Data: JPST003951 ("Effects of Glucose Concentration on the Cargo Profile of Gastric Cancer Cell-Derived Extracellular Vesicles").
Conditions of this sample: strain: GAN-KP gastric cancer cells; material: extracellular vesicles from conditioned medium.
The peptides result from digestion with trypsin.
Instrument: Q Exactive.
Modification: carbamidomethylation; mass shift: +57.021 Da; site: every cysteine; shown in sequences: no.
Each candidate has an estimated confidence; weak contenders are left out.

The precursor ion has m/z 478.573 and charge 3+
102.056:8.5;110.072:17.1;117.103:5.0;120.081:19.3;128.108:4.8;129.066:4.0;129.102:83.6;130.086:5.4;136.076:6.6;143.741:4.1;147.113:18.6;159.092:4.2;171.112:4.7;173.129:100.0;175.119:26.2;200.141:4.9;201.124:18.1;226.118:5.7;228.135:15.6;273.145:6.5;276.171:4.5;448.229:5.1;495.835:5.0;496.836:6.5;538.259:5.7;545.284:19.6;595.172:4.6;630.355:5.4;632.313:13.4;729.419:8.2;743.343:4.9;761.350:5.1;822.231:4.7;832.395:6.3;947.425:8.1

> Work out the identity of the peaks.
175.119 (y1 +R), 448.229 (y3 +SW), 545.284 (y4 +P), 273.145 (y4²⁺), 632.313 (y5 +S), 761.350 (y6 +E), 832.395 (y7 +A), 947.425 (y8 +D), 538.259 (y9²⁺ +K), 201.124 (b2 +SL), 743.343 (y6-H2O), 173.129 (a2), 102.056 (imm E), 159.092 (imm W)

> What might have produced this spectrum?
SLASKDAESPSWR (confident)

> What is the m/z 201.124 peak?
Peak at m/z 201.124, assigned b2: the first 2 residues (SL), charge 1+.